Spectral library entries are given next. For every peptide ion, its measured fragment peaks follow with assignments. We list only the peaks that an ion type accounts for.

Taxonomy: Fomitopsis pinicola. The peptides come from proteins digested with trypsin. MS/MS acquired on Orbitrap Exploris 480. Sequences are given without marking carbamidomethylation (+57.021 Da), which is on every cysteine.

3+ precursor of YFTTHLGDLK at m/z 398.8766
120.08   310 = immonium F
129.10   282 = y1-H2O
130.09   119 = y1-NH3
136.08   999 = immonium Y
143.12   117 = int. LG-CO
147.11   264 = y1
171.11   66 = int. LG
239.12   73 = int. TH
260.20   290 = y2
283.14   118 = a2
341.70   71 = y6++
432.25   60 = y4
545.33   77 = y5
682.39   67 = y6
783.44   79 = y7
Match confidence: very strong, 99%

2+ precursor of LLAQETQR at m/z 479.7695
158.09   115 = y1-NH3
175.12   217 = y1
199.18   592 = a2
200.10   66 = int. AQ
227.18   234 = b2
404.23   108 = y3
533.27   184 = y4
644.30   88 = y5-NH3
661.32   241 = y5
732.36   999 = y6
845.45   130 = y7
Match confidence: very strong, 99%

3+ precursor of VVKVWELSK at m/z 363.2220
129.10   999 = y1-H2O
130.09   102 = y1-NH3
147.11   194 = y1
171.15   168 = a2
216.14   66 = y2-H2O
234.15   255 = y2
327.24   79 = b3
347.23   83 = y3
415.20   122 = int. VWE
436.75   73 = y7-NH3++
445.26   120 = y7++
476.27   86 = y4
662.36   135 = y5
761.42   228 = y6
Match confidence: very strong, 99%